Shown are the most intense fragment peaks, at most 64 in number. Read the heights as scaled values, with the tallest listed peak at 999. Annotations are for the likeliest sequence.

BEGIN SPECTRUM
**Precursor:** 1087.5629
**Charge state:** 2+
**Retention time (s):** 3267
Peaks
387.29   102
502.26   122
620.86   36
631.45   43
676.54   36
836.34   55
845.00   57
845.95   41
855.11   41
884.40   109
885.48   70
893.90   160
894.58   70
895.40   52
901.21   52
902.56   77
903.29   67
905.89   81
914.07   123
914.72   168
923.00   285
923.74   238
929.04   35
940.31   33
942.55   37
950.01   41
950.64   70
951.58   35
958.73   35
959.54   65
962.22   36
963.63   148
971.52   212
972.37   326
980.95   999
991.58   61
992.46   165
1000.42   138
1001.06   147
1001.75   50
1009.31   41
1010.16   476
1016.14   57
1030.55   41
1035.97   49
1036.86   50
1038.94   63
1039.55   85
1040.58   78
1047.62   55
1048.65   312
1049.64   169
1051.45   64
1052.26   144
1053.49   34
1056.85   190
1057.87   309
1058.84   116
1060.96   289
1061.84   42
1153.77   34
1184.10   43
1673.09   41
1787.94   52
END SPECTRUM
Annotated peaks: y3 +VLR (387.29), y4 +D (502.26), y5 +E (631.45), y7 +PR (884.40), y16++ (923.00), y17++ +D (980.95), b16 (1787.94), b18++ +VL (1000.42), y16-H2O++ (914.07), y17-H2O++ (971.52), y7 isotope (885.48)
Best hit: VDDTSSAFITPRPREDVLR
How sure: 99%
Calculated mass: 2173.1127 Da | Mass error: -0.7 ppm | Cleavages seen: 7 of 18 | Species: Gallus gallus | Neutral mass: 2173.111 Da

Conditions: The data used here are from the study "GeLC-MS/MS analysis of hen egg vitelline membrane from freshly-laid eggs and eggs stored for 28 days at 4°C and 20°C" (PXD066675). Taxon: Gallus gallus. The study asks how the proteome of the hen egg vitelline membrane changes during 28 days of egg storage at 4 °C and at 20 °C. Membranes from freshly laid eggs and from stored eggs were pooled (six pools of four eggs per condition) and analysed by label-free GeLC-MS/MS in technical triplicate. Sample conditions: strain: Lohmann Tradition laying hens; material: egg vitelline membrane; time: 0 days (freshly laid); treatment: none (freshly laid). The sample was digested using trypsin. Spectra from LTQ Orbitrap Velos. Fragment masses are of low resolution, good to about 0.5 m/z.